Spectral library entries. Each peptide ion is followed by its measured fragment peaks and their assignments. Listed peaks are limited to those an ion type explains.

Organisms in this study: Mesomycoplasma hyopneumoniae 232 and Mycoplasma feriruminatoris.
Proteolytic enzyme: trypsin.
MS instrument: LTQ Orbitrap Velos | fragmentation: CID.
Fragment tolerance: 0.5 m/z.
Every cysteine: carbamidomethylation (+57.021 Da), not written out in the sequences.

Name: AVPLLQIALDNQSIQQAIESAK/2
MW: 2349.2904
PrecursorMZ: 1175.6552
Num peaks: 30
434.3 21 y4
618.4 18 y6
707.5 19 a7 or y13-H2O²⁺
735.6 45 b7
736.7 18 b7 M+1
806.5 47 b8
807.7 27 b8 M+1
874.5 33 y8
875.6 20 y8 M+1
919.7 29 b9
920.6 17 b9 M+1
987.5 43 y9
1074.9 100 y10
1075.7 34 y10 M+1
1091.1 99 y20²⁺
1259.9 28 b12-NH3
1276.7 53 b12
1316.8 57 y12
1317.6 35 y12 M+1
1414.8 19 y13-NH3
1431.8 93 y13
1458.9 19 b14-H2O
1459.9 20 b14-NH3
1544.9 55 y14
1545.9 66 y14 M+1
1588.0 16 b15-NH3
1616.0 54 y15
1729.1 28 y16
1917.1 45 b18
1918.1 41 b18 M+1
Probability correct: 0.99